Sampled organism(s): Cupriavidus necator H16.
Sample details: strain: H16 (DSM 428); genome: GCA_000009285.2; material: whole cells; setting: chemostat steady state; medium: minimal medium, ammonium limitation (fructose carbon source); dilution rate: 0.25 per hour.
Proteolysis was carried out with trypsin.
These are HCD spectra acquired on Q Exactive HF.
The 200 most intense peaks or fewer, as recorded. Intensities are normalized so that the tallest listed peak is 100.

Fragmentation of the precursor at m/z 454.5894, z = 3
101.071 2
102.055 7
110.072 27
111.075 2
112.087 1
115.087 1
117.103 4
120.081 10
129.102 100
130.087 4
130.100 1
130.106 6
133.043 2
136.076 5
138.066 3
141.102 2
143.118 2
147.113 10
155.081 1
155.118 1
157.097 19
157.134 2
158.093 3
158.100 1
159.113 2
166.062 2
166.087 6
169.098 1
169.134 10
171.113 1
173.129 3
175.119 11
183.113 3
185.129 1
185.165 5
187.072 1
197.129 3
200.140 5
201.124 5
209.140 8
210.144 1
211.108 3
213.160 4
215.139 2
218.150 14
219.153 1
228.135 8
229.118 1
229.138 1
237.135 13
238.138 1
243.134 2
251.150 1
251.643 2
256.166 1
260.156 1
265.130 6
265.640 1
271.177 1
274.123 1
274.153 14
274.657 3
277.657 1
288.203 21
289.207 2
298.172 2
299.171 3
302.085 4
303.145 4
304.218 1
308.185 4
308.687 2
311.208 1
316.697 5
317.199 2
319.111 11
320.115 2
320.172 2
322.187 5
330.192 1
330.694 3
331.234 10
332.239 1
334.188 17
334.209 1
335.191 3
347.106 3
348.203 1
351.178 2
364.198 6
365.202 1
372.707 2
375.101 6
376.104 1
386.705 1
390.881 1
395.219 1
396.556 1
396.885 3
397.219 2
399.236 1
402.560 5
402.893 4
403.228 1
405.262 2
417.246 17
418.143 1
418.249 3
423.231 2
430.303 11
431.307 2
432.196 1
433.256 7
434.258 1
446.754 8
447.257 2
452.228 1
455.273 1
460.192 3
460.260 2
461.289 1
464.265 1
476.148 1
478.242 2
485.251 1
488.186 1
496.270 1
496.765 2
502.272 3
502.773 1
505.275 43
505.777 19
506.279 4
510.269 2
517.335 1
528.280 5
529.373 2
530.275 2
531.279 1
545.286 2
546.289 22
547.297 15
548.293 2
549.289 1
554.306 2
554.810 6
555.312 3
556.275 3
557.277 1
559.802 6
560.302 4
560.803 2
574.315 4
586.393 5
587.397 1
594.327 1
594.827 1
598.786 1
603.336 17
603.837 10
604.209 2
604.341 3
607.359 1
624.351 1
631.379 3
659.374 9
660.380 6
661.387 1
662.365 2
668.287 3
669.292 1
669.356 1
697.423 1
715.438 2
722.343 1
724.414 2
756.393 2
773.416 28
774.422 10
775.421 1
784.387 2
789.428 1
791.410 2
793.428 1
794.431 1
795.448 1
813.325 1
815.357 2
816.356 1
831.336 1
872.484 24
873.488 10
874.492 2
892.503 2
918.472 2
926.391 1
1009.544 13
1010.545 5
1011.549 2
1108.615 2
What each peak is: 175.119 [y1] | 288.203 [y2] | 417.246 [y3] | 546.289 [y4] | 659.374 [y5] | 330.192 [y5(2+)] | 773.416 [y6] | 872.484 [y7] | 1009.544 [y8] | 505.275 [y8(2+)] | 1108.615 [y9] | 554.810 [y9(2+)] | 603.336 [y10(2+)] | 402.560 [y10(3+)] | 157.097 [b2] | 594.327 [b11(2+)] | 158.093 [y1-NH3] | 271.177 [y2-NH3] | 399.236 [y3-H2O] | 528.280 [y4-H2O] | 756.393 [y6-NH3] | 496.270 [y8-H2O(2+)] | 496.765 [y8-NH3(2+)] | 594.827 [y10-NH3(2+)] | 129.102 [a2] | 169.134 [int VP-CO] | 197.129 [int VP] | 200.140 [int NI-CO] | 209.140 [int VH-CO] | 215.139 [int IE-CO] | 228.135 [int NI] | 237.135 [int VH] | 243.134 [int IE] | 334.188 [int PVH] | 351.178 [int HVN] | 433.256 [int VPVH] | 464.265 [int HVNI] | 547.297 [int PVHVN] | 660.380 [int PVHVNI] | 102.055 [immonium E] | 110.072 [immonium H] | 112.087 [immonium R-NH3] | 111.075 [immonium H+i] | 130.106 [a2+i] | 158.100 [b2+i] | 210.144 [int VH-CO+i] | 229.138 [int NI+i] | 238.138 [int VH+i] | 289.207 [y2+i] | 335.191 [int PVH+i] | 402.893 [y10(3+)+i] | 403.228 [y10(3+)+2i] | 418.249 [y3+i] | 434.258 [int VPVH+i] | 505.777 [y8(2+)+i] | 506.279 [y8(2+)+2i] | 555.312 [y9(2+)+i] | 603.837 [y10(2+)+i] | 604.341 [y10(2+)+2i] | 661.387 [int PVHVNI+i] | 774.422 [y6+i] | 775.421 [y6+2i] | 873.488 [y7+i] | 874.492 [y7+2i] | 1010.545 [y8+i] | 1011.549 [y8+2i]
Candidates:
  GVPVHVNIEEIR | secure, 99%
Calculated mass: 1360.7463 Da
Precursor mass error: +0.1 ppm
Matched intensity: 63%
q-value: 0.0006
Order not fixed by the main ion series: G1-V2